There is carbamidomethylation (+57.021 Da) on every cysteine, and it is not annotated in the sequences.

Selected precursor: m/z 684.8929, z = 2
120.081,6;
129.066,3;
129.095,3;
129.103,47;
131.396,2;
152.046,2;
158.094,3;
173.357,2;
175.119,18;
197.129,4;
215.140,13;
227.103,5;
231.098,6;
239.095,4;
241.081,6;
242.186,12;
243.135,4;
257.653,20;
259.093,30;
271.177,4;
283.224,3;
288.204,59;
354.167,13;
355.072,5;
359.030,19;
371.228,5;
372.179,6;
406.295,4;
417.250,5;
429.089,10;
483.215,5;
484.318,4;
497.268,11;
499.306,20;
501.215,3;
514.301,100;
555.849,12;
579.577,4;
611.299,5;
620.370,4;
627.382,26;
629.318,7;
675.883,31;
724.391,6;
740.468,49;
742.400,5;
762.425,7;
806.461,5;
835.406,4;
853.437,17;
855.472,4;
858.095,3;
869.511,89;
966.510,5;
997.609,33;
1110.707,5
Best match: EELKELLPEIR
Probability correct: 99%
Alternatives: n/a
Calculated mass: 1367.7660 Da | Source protein: Nuclear autoantigenic sperm protein (NASP, P49321) | Protein positions: 640-650 | Organism: Homo sapiens | Residues the ladder does not order: none
Peak annotations: y1-NH3 158.094, y1 175.119, internal EL-CO 215.140, internal PE 227.103, a2 231.098, b2-H2O 241.081, internal LK 242.186, internal EL 243.135, b2 259.093, y2-NH3 271.177, y2 288.204, b3-H2O 354.167, internal ELK 371.228, b3 372.179, y3 417.250, y4-NH3 497.268, y8(2+) 499.306, y4 514.301, y9(2+) 555.849, b5-H2O 611.299, y10(2+) 620.370, y5 627.382, b5 629.318, prec-H2O(2+) 675.883, b6-H2O 724.391, y6 740.468, b6 742.400, y7 869.511, y8 997.609

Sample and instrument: Sampled organism(s): Homo sapiens. The fragmentation method was HCD.